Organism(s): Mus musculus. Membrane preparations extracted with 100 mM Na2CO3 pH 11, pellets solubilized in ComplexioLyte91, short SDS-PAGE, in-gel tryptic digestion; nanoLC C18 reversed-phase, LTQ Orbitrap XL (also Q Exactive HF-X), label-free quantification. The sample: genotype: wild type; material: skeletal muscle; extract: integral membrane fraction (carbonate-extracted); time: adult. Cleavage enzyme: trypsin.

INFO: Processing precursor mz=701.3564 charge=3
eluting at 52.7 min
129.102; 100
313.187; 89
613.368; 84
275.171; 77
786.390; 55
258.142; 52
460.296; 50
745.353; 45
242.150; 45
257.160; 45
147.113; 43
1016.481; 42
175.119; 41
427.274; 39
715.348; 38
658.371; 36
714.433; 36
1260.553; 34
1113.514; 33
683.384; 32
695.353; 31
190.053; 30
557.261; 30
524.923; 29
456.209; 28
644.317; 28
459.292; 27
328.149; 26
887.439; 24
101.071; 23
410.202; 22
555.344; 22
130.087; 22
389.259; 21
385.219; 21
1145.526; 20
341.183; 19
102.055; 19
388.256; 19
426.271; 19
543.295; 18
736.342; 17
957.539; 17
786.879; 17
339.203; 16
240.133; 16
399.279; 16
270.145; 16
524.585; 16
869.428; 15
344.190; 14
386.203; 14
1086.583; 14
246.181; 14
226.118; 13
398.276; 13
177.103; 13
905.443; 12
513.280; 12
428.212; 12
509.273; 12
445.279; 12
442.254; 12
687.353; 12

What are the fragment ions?
147.113: y1, 275.171: y2, 613.368: y5, 957.539: y8, 1086.583: y9, 385.219: b3, 513.280: b4, 644.317: b5, 715.348: b6, 786.390: b7, 887.439: b8, 1016.481: b9, 1145.526: b10, 1260.553: b11, 745.353: b13++, 129.102: y1-H2O, 130.087: y1-NH3, 257.160: y2-H2O, 258.142: y2-NH3, 386.203: y3-NH3, 786.879: y14-NH3++, 869.428: b8-H2O, 736.342: b13-H2O++, 905.443: b16-H2O++, 695.353: parent-H2O+++, 339.203: internal-PLQ, 101.071: immonium Q, 102.055: immonium E

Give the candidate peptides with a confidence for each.
IRDQMAATEQ(deam)DKTPLQQK
Confidence in the match: firm
Alternative assignments: -

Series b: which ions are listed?
b3, b4, b5, b6, b7, b8, b9, b10, b11 and b13.

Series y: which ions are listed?
y1, y2, y5, y8 and y9.